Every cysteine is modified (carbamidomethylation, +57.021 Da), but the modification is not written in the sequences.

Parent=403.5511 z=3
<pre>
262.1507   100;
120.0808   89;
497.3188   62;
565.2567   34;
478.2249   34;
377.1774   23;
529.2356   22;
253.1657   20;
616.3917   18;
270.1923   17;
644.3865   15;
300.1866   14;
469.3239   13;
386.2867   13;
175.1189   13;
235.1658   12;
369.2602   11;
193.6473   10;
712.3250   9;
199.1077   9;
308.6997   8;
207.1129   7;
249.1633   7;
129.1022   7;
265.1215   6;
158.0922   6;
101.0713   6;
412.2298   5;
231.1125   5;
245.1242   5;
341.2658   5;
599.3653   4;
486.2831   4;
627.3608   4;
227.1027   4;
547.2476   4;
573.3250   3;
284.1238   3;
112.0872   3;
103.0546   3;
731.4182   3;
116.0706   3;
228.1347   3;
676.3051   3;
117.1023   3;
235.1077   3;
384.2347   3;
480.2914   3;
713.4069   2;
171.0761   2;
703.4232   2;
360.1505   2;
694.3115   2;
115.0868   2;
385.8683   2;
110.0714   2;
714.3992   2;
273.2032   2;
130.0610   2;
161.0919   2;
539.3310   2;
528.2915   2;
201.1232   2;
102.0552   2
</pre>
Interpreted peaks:
175.1189	y1 +R
262.1507	y2 +S
377.1774	y3 +D
478.2249	y4 +T
565.2567	y5 +S
712.3250	y6 +F
270.1923	b2 +LR
369.2602	b3 +V
497.3188	b4 +Q
249.1633	b4++
644.3865	b5 +F
731.4182	b6 +S
158.0922	y1-NH3
245.1242	y2-NH3
360.1505	y3-NH3
547.2476	y5-H2O
694.3115	y6-H2O
253.1657	b2-NH3
480.2914	b4-NH3
627.3608	b5-NH3
713.4069	b6-H2O
714.3992	b6-NH3
341.2658	a3
469.3239	a4
616.3917	a5
703.4232	a6
207.1129	internal FS-CO
228.1347	internal VQ
235.1077	internal FS
384.2347	internal RVQ
101.0713	immonium Q
112.0872	immonium R-NH3
120.0808	immonium F
Putative peptide: LRVQFSTDSR
Est. probability: 0.99
PTMs: none; Elemental formula: C51H85N17O17; Bond coverage: 8 of 9; From protein: Protein unc-45 homolog B (UNC45B, Q8IWX7); Stretches of unproven order: L1-R2

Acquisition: The sample was sourced from Homo sapiens. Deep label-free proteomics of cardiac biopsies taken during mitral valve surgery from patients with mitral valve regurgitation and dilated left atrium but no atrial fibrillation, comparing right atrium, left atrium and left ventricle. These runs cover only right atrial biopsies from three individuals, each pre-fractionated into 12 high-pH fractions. Recorded for this sample: material: right atrium biopsy; clinical group: mitral valve regurgitation; fraction: 8. Digestion protease: trypsin. MS instrument: Q Exactive | fragmentation: HCD.